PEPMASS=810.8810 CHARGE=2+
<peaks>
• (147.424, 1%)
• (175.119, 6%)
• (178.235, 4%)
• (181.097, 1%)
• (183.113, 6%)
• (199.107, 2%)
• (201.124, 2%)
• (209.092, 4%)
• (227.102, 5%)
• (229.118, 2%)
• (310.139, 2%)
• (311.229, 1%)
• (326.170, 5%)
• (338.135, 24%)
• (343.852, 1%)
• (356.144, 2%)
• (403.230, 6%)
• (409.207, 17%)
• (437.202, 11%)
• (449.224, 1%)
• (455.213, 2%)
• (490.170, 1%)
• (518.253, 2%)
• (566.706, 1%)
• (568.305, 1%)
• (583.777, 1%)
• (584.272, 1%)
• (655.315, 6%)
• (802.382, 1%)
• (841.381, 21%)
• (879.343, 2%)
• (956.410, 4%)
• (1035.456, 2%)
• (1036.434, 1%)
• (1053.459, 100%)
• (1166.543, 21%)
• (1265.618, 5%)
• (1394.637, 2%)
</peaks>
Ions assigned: y1 +R (175.12); y3 +LD (403.23); y4 +D (518.25); y5 +H (655.32); y7 +GE (841.38); y8 +D (956.41); y9 +P (1053.46); y10 +L (1166.54); y10++ (583.78); y11 +V (1265.62); y12 +E (1394.64); b2 +EP (227.10); b3 +E (356.14); b4 +V (455.21); b5 +L (568.31); y9-H2O (1035.46); y9-NH3 (1036.43); b2-H2O (209.09); b3-H2O (338.14); b4-H2O (437.20); a2 (199.11); internal EV-CO (201.12); internal EV (229.12); internal PEV (326.17)
Hits: {"EPEVLPDGEHDLDR": 0.99}
Modified residues: none; Chemical formula: C68H105N19O27; Calculated monoisotopic mass: 1619.7427 Da; Precursor mass error: +2.9 ppm; Cleavages seen: 10 of 13; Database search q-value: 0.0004; Measured neutral mass: 1619.747 Da; Cleavage: one end was not made by the enzyme; Stretches of unproven order: E1-P2, G8-E9, L12-D13

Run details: The study's record names Spodoptera frugiperda and Trichoplusia ni. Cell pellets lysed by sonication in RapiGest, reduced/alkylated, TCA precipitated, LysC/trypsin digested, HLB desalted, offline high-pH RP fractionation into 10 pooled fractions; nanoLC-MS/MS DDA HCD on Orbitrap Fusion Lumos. Sample conditions: strain: High Five; material: cells; extract: tryptic peptides, high pH reversed-phase prefractionated; method: MaxQuant Andromeda peak list, HCD FTMS. The sample was digested using trypsin. Where isotope peaks gave a fragment's charge, it was converted to its singly charged m/z.